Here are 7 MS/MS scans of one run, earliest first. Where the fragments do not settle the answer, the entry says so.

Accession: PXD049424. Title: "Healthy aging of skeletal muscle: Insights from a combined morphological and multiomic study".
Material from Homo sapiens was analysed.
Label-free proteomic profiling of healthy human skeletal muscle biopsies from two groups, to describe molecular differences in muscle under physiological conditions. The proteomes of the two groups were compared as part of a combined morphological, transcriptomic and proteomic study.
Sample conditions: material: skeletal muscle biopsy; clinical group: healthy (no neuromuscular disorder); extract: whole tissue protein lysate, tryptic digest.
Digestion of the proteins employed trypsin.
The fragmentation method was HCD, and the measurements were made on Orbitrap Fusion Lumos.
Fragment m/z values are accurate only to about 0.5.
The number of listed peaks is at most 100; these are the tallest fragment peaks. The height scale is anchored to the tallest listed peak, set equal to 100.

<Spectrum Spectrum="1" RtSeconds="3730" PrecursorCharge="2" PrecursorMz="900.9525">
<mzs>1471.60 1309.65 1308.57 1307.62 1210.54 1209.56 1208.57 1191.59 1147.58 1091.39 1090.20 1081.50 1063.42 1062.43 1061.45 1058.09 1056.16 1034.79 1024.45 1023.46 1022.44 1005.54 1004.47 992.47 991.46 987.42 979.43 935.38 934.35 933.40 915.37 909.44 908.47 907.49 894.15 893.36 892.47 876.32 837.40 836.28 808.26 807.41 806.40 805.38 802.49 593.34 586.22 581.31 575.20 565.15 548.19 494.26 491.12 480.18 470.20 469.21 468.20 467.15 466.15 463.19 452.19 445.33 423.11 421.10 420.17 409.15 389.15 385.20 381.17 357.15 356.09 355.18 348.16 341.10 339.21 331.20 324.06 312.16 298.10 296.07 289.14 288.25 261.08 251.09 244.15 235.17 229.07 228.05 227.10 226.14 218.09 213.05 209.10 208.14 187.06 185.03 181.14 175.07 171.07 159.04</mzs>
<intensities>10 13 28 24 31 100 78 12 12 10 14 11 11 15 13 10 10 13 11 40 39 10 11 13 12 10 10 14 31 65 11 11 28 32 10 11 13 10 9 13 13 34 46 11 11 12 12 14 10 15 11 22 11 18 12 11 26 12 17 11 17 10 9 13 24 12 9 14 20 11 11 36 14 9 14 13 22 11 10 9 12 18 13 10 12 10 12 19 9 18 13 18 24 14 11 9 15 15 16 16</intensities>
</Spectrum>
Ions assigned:
y2: 218.09
y3: 355.18
y4: 468.20
y5: 581.31
y7: 806.40
y8: 907.49
y9: 1022.44
y10: 1208.57
y11: 1307.62
b2: 171.07
b3: 228.05
b4: 331.20
b5: 494.26
b6: 593.34
y9-H2O: 1004.47
b6-H2O: 575.20
b8-H2O: 876.32
a5: 466.15
a6: 565.15
imm(W): 159.04
y3+i: 356.09
y4+i: 469.21
ID: GIGCYVWDTPQILHAK (very likely, 90%)

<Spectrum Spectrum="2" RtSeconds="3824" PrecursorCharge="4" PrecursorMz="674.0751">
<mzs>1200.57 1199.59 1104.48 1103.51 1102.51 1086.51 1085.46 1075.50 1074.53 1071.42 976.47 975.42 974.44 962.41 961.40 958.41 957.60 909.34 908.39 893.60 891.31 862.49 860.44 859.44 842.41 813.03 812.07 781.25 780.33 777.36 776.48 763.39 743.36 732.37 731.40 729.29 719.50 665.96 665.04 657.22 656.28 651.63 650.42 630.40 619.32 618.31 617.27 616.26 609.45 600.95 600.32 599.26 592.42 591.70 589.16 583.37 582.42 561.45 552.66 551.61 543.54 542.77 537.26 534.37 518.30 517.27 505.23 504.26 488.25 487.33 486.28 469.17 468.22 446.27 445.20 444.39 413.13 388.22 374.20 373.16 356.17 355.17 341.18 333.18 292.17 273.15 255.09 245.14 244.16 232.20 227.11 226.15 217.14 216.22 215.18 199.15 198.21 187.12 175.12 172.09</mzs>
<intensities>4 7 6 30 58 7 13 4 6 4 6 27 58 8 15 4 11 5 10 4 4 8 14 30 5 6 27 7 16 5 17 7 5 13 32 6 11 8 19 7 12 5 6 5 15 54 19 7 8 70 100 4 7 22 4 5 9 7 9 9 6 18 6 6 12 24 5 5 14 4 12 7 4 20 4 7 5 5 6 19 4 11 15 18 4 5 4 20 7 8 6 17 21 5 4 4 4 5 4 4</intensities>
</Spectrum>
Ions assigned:
y1: 175.12
y4: 486.28
y5: 617.27
y6: 780.33
y7: 908.39
y8: 1071.42
b2: 244.16
b11^2: 618.31
b13^2: 719.50
b14^2: 776.48
b15^2: 812.07
b16^2: 893.60
b17^2: 957.60
y2-NH3: 255.09
y4-H2O: 468.22
y5-H2O: 599.26
y5-NH3: 600.32
b2-H2O: 226.15
b3-H2O or y3-H2O: 355.17
y3 or b3: 373.16
y4+i: 487.33
y6+i: 781.25
y7+i: 909.34
ID: RSEAPPHIFSISDNAYQYMLTD[-18.0106]R (toss-up, 50%) or RSEAPPHIFSISDNAYQYMLT[-18.0106]DR (long shot, 35%) or another sequence or form (long shot, 15%)
The doubt is over which residue is modified.

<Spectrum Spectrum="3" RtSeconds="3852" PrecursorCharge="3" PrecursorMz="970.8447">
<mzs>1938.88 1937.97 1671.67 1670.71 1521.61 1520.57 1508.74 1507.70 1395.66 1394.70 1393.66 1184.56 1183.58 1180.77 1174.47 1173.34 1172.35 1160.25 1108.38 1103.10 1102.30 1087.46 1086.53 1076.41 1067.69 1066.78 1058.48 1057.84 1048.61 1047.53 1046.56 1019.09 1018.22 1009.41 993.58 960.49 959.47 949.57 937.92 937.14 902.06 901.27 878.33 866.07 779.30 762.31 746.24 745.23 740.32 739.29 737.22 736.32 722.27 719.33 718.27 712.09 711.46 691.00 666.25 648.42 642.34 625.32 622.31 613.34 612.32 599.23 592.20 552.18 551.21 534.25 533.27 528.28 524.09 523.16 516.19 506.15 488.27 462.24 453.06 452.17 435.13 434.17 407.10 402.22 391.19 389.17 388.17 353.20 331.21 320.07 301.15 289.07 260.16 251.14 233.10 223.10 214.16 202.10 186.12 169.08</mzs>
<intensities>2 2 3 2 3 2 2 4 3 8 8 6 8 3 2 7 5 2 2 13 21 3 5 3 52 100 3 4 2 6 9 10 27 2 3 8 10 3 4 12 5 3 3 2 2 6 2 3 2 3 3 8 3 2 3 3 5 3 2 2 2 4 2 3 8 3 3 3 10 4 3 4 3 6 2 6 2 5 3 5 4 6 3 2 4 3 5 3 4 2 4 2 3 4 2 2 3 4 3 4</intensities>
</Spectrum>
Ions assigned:
y2: 260.16
y3: 331.21
y4: 402.22
y6: 612.32
y7^2: 388.17
y9: 959.47
y10: 1046.56
y11: 1183.58
y13: 1393.66
y14: 1507.70
y18: 1937.97
y19^2: 1018.22
y20^2: 1066.78
y21^2: 1102.30
y22^2: 1180.77
b2: 251.14
b4: 452.17
b5: 551.21
b7: 779.30
b2-H2O: 233.10
b3-H2O: 320.07
b4-H2O: 434.17
b5-NH3: 534.25
b7-NH3: 762.31
a2: 223.10
b5+i: 552.18
y6+i: 613.34
y10+i: 1047.53
y11+i: 1184.56
y13+i: 1394.70
y14+i: 1508.74
y18+i: 1938.88
ID: YSSNVR[+0.9840]APPPVAYNPIHSPSYPLAALK (near certain, 99%)

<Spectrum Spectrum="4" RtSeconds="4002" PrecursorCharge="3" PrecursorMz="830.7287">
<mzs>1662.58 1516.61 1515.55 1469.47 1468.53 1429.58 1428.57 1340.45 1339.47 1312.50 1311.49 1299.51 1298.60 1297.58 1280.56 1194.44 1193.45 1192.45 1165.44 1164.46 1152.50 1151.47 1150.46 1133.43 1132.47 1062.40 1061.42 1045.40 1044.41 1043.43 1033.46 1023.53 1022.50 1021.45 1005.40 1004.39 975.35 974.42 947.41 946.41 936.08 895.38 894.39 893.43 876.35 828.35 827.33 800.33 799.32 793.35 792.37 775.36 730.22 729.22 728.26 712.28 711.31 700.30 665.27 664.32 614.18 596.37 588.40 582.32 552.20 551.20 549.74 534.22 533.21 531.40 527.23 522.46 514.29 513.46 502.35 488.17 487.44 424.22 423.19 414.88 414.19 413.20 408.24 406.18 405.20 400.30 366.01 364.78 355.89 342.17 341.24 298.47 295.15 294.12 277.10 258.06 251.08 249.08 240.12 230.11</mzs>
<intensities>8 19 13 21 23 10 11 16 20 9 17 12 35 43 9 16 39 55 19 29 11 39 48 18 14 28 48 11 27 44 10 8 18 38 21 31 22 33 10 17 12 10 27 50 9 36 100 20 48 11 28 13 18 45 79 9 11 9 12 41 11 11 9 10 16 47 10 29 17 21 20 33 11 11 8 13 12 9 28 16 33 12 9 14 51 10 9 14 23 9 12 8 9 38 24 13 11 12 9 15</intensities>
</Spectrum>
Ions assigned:
y2: 294.12
y3: 423.19
y4: 551.20
y5: 664.32
y6: 792.37
y7: 893.43
y9: 1151.47
y10: 1298.60
y12: 1516.61
y20^2: 1132.47
b5: 413.20
b6: 527.23
b7: 614.18
b8: 728.26
b8^2: 364.78
b9: 827.33
b9^2: 414.19
b10: 974.42
b11: 1061.42
b11^2: 531.40
b12: 1192.45
b13: 1339.47
b14: 1468.53
b15^2: 799.32
y2-NH3: 277.10
y4-H2O: 533.21
y4-NH3: 534.22
y6-NH3: 775.36
y7-NH3: 876.35
y8-H2O: 1004.39
y9-H2O: 1133.43
y10-H2O: 1280.56
b11-H2O: 1043.43
a8: 700.30
a10: 946.41
y3+i: 424.22
y4+i: 552.20
y5+i: 665.27
b8+i: 729.22
y6+i: 793.35
b9+i: 828.35
y7+i: 894.39
b10+i: 975.35
b11-H2O+i: 1044.41
b11+i: 1062.40
y9+i: 1152.50
b12+i: 1193.45
y10+i: 1299.51
b13+i: 1340.45
b14+i: 1469.47
ID: RAGGANSNVFSMFEQ[+0.9840]TQIQEFK (toss-up, 50%) or RAGGANSN[+0.9840]VFSMFEQTQIQEFK (long shot, 35%) or RAGGANSNVFSMFEQTQIQEFK picked at isotope +1 (long shot, 5%) or RAGGANSNVFSMFEQTQ[+0.9840]IQEFK (long shot, 5%)

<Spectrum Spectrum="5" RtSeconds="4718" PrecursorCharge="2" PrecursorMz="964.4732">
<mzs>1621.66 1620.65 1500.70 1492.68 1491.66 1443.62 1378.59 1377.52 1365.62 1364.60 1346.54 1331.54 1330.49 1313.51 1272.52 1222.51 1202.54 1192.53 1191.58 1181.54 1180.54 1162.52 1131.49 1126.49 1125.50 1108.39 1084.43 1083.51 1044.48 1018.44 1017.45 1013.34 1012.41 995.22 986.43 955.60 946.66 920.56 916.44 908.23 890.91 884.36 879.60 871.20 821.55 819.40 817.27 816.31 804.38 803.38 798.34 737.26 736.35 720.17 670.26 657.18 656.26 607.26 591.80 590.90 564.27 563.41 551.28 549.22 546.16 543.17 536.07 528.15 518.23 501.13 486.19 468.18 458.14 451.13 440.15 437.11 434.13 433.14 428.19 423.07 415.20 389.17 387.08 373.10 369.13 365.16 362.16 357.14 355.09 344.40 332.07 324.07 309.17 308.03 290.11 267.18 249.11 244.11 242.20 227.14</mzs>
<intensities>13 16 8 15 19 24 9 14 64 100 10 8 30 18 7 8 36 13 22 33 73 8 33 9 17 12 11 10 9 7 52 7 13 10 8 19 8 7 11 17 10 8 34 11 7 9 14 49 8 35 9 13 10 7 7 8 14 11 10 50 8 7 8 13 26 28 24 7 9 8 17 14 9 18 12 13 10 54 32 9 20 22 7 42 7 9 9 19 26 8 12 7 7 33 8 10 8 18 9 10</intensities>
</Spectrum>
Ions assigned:
y2: 244.11
y3: 357.14
y4: 428.19
y5: 543.17
y6: 656.26
y7: 803.38
y8: 916.44
y9: 1044.48
y10: 1191.58
y12: 1377.52
y13: 1491.66
y14: 1620.65
y15^2: 879.60
b3: 308.03
b4: 437.11
b5: 551.28
b7: 737.26
b8: 884.36
b9: 1012.41
b10: 1125.50
b10^2: 563.41
b11: 1272.52
b13: 1500.70
b3-H2O: 290.11
b7-NH3: 720.17
b10-NH3: 1108.39
precursor-H2O^2: 955.60
y7+i: 804.38
b9+i: 1013.34
b10+i: 1126.49
y10+i: 1192.53
y12+i: 1378.59
y13+i: 1492.68
y14+i: 1621.66
ID: IGHENGEFQIFLDALD[-18.0106]K (very likely, 90%)

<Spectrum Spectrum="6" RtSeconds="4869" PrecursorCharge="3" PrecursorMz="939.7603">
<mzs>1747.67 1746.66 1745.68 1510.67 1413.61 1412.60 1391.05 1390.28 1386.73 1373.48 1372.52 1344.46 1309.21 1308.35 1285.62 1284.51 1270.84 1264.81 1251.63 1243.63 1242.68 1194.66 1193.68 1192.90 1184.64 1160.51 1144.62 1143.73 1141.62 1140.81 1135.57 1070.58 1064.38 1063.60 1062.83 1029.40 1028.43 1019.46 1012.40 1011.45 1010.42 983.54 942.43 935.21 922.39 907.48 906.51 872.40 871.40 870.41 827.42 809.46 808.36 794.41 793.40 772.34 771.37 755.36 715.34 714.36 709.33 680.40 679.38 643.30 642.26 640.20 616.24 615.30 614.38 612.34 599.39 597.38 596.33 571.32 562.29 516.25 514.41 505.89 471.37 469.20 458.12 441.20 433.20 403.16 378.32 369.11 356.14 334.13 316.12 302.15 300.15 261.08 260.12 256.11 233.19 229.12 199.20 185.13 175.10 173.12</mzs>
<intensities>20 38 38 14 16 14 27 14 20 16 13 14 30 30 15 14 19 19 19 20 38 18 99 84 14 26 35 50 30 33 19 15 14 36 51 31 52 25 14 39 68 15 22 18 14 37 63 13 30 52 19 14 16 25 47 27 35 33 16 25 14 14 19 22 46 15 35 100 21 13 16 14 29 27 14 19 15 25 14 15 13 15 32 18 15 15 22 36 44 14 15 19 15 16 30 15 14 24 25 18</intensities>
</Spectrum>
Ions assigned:
y1: 175.10
y3: 403.16
y4: 516.25
y5: 679.38
y6: 793.40
y7: 906.51
y8: 1019.46
y17^2: 942.43
y20^2: 1143.73
y21^2: 1192.90
y22^2: 1242.68
y23^2: 1308.35
b3: 334.13
b4: 433.20
b11: 1284.51
b2-H2O: 185.13
b3-H2O: 316.12
y6+i: 794.41
y7+i: 907.48
ID: DSMVVC[+57.0215]WGHPDSD[-18.0106]GGSEIINYIVER (long shot, 30%) or DSMVVC[+57.0215]WGHPDSDGGSE[-18.0106]IINYIVER (long shot, 20%) or DSMVVC[+57.0215]WGHPDSDGGS[-18.0106]EIINYIVER (long shot, 20%) or DSMVVC[+57.0215]WGHPDS[-18.0106]DGGSEIINYIVER (long shot, 10%) or another sequence or form (long shot, 20%)
The doubt is over which residue is modified.

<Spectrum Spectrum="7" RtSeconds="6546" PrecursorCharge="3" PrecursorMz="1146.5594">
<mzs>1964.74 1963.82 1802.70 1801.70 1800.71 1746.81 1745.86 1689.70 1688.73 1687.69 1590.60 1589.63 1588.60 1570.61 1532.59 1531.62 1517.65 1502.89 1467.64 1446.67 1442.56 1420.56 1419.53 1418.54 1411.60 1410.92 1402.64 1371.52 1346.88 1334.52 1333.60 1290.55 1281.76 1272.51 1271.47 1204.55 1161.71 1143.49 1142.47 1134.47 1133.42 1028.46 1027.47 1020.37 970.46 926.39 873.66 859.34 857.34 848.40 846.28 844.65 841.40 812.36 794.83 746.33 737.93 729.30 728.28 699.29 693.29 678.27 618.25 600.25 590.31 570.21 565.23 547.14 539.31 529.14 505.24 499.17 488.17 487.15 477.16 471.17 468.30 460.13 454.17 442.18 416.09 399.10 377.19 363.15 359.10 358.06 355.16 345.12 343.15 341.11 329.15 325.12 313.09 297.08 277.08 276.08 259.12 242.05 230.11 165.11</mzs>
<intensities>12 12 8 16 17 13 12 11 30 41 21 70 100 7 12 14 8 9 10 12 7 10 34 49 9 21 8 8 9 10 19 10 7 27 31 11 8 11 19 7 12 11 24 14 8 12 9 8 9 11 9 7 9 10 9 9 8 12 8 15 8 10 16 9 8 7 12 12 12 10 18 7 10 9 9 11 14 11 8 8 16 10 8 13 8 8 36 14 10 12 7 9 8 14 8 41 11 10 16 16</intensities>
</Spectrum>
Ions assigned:
y2: 276.08
y6^2: 416.09
y12: 1418.54
y13: 1517.65
y14: 1588.60
y14^2: 794.83
y15: 1687.69
y15^2: 844.65
y17: 1963.82
b6: 600.25
b10: 970.46
b11: 1027.47
b23^2: 1161.71
b29^2: 1531.62
y3-NH3: 358.06
y4-H2O: 471.17
y14-H2O: 1570.61
b13-H2O: 1271.47
a3: 230.11
b11+i: 1028.46
b13-H2O+i: 1272.51
y12+i: 1419.53
y14+i: 1589.63
y15+i: 1688.73
y17+i: 1964.74
ID: ISGNLDSPEGGFDAIM[+15.9949]Q[+0.9840]VAVC[+57.0215]GSLIGWRNVTR picked at isotope +1 (toss-up, 40%) or ISGNLDSPEGGFDAIM[+15.9949]QVAVC[+57.0215]GSLIGWRNVTR picked at isotope +2 (long shot, 20%) or ISGNLDSPEGGFDAIM[+15.9949]QVAVC[+57.0215]GSLIGWRN[+0.9840]VTR picked at isotope +1 (long shot, 10%) or ISGN[+0.9840]LDSPEGGFDAIM[+15.9949]QVAVC[+57.0215]GSLIGWRNVTR picked at isotope +1 (long shot, 10%) or another sequence or form (long shot, 20%)
The extra dalton could be deamidation or an isotope peak.